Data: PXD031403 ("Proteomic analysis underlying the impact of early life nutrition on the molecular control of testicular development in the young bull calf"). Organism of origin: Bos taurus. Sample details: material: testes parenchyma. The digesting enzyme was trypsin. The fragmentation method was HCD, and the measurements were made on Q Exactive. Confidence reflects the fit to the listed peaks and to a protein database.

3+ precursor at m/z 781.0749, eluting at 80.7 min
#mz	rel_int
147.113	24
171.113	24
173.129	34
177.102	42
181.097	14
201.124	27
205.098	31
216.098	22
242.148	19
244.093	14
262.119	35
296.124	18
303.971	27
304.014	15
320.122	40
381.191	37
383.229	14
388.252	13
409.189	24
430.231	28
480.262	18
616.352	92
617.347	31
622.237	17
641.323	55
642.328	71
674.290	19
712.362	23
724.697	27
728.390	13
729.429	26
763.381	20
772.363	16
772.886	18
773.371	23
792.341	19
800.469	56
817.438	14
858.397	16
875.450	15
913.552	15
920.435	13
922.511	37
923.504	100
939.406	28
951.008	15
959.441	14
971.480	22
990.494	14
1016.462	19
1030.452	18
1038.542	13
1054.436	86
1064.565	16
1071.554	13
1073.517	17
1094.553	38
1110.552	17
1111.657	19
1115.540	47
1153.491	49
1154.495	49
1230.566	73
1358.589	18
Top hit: SLEERENTGVDPTLAIPMIQK - 0.99
Modifications: none
Cleavages seen: 12 of 20
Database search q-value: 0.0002
Source protein: G-patch domain and KOW motifs-containing protein (GPKOW, A0A3Q1LQN8)
Position in protein: 110-130
Taxon: Bos taurus
Precursor neutral mass: 2340.203 Da
Stretches of unproven order: S1-L2, E3-N7, P12-T13, P17-M18, I19-Q20
Annotation: 147.113 -> y1; 173.129 -> a2; 201.124 -> b2; 383.229 -> internal PTLA; 388.252 -> y3; 616.352 -> y5; 729.429 -> y6; 800.469 -> y7; 858.397 -> b7; 913.552 -> y8; 959.441 -> b8; 1016.462 -> b9; 1111.657 -> y10; 1115.540 -> b10; 1230.566 -> b11
Likely co-fragmented peptide: DGFFGNPLAPNPADK, 2+, precursor 780.38. Ions: 320.122 -> b3; 430.231 -> y4; 641.323 -> y6; 712.362 -> y7